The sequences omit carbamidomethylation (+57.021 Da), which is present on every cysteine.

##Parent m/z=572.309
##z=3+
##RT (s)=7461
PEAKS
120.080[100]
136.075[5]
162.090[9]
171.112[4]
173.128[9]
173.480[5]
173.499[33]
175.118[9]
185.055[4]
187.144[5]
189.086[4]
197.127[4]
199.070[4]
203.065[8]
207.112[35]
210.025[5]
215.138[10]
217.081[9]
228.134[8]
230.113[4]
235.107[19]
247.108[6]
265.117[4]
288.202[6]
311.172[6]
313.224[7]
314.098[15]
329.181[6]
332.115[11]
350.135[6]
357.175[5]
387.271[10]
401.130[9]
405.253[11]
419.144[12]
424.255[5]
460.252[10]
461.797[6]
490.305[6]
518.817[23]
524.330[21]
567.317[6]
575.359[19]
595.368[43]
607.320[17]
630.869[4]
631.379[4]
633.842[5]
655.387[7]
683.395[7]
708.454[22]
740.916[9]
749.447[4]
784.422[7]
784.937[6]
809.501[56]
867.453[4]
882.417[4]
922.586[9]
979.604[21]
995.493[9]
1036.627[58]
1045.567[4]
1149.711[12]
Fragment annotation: imm(F) = 120.080, y10 = 1036.627, y7 = 809.501, y5 = 595.368, a2 = 207.112, y10++ = 518.817, y6 = 708.454, y4 = 524.330, y9 = 979.604, y11++ = 575.359, b2 = 235.107, y11 = 1149.711, int(SDSE) = 419.144, y7++ = 405.253, int(IT) = 215.138, y3 = 387.271, y1 = 175.118, y14++ = 740.916, int(SE) = 217.081, y8 = 922.586, int(SD) = 203.065, int(IGG) = 228.134, y13++ = 683.395, y15++ = 784.422, b3 = 350.135, y9++ = 490.305, y2 = 288.202, y8++ = 461.797, int(GGIT) = 329.181, int(EIGG) = 357.175, int(IT-CO) = 187.144, int(SE-CO) = 189.086, int(SE-H2O) = 199.070, int(SD-H2O) = 185.055, int(IT-H2O) = 197.127, int(IG) = 171.112, y12-H2O++ = 630.869
Possible peptides: {"FSDSEIGGITIAHVIR": 0.99}
PTMs: none; Chemical formula: C76H123N21O24; Calculated mass: 1713.9050 Da; Intensity explained: 74%; Bond coverage: 14 of 15; From protein: Signal transducer and transcription activator 6 (Stat6, P52633); Location: 563-578

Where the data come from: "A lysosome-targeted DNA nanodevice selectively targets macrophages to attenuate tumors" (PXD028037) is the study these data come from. Taxon: Mus musculus. Cells lysed in 4% sodium deoxycholate, reduced with DTT, alkylated with iodoacetamide, trypsin digested overnight, SDC removed by TFA precipitation, desalted on Oasis HLB µElution plate; LC-MS/MS on Orbitrap Fusion Lumos. For digestion, trypsin was used. Instrument: Orbitrap Fusion Lumos; fragmentation: HCD.